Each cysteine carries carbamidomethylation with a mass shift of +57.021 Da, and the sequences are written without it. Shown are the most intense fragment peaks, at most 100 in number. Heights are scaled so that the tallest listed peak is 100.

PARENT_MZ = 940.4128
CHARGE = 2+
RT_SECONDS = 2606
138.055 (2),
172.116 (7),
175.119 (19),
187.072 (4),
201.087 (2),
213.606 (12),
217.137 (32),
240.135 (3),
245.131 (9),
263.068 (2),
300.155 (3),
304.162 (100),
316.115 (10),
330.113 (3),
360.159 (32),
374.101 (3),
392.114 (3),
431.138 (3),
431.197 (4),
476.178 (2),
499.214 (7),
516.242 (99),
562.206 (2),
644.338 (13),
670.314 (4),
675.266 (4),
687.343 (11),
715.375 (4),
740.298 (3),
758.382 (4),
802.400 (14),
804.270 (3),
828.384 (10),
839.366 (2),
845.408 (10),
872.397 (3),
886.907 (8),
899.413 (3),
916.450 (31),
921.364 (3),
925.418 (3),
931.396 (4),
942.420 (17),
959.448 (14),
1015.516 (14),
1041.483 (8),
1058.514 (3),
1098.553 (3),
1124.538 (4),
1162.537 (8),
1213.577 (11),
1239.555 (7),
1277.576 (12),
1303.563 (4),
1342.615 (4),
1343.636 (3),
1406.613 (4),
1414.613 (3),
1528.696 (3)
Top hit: MLDAEDM(+15.99)VNSAK(+43.01)PDER
Probability: 85%
PTMs: oxidation on M7 and carbamylation on K12
Formula: C74H122N22O31S2
Theoretical neutral mass: 1878.8088 Da
Precursor mass error: +1.2 ppm
Matched intensity: 69%
Bonds covered: 12 of 15
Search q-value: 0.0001
Protein match: F-actin cross-linking protein (DPMN_090261, A0A9D4KXE1)
Annotated peaks:
mz,ion
175.119,y1
187.072,internal DA
201.087,internal AE
217.137,a2
245.131,b2
263.068,internal DM(+15.99)
300.155,internal LDA
304.162,y2
316.115,internal DAE
360.159,b3
374.101,internal EDM(+15.99)-H2O
392.114,internal EDM(+15.99)
431.138,internal DAED
431.197,b4
476.178,internal DM(+15.99)VN
499.214,y4-NH3
516.242,y4
670.314,y5-NH3
675.266,b6
687.343,y5
758.382,y6
828.384,y7-NH3
845.408,y7
921.364,b8
931.396,p-H2O(2+)
942.420,y8-NH3
959.448,y8
1041.483,y9-NH3
1058.514,y9
1303.563,y11-NH3

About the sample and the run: Material from Dreissena polymorpha was analysed. Proteolysis: trypsin. Instrument | Q Exactive.